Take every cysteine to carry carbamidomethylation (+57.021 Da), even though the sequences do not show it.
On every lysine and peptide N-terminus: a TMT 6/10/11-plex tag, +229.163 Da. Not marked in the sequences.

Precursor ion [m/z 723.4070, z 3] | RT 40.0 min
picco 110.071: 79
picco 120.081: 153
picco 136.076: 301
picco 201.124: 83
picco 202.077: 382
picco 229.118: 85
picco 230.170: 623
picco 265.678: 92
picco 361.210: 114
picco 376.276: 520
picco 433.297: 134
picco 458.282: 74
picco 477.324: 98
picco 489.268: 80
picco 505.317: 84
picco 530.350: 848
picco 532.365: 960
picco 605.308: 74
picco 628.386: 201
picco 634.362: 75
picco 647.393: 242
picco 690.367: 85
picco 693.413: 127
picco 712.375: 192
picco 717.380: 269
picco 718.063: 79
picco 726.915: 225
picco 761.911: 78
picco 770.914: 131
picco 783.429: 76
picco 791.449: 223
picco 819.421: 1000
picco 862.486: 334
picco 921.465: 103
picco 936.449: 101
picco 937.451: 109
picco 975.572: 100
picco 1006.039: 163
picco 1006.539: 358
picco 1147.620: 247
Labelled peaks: {"y1+": 376.276, "y2+": 433.297, "y3+": 530.350, "y3++": 265.678, "y4+": 693.413, "y12++": 770.914, "b2+": 458.282, "b4+": 628.386, "b5+": 791.449, "b6+": 862.486, "b7+": 975.572, "b9+": 1147.620, "y12-H2O++": 761.911, "immonium Y": 136.076, "tag ion": 230.170}
Call: IDGIYAIGDINTYPGK (confident)
Modified residues: only the fixed ones
Formula: C94[13C]8H160N20[15N]2O29
Precursor mass error: +2.8 ppm
Cleavages seen: 10 of 15
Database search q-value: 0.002
Neutral mass: 2167.199 Da
Termini: one end was not made by the enzyme

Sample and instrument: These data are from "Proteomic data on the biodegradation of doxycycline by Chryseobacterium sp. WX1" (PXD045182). The sample material stems from Chryseobacterium sp. P567. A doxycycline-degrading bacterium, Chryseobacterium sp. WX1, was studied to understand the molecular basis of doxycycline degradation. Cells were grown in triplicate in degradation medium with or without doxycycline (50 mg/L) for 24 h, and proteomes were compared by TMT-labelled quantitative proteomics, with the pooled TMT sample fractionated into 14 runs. The sample: strain: WX1; material: cells; time: 24 h; medium: doxycycline degradation medium. enzyme=trypsin. MS/MS on Orbitrap Exploris 480, fragmentation by HCD.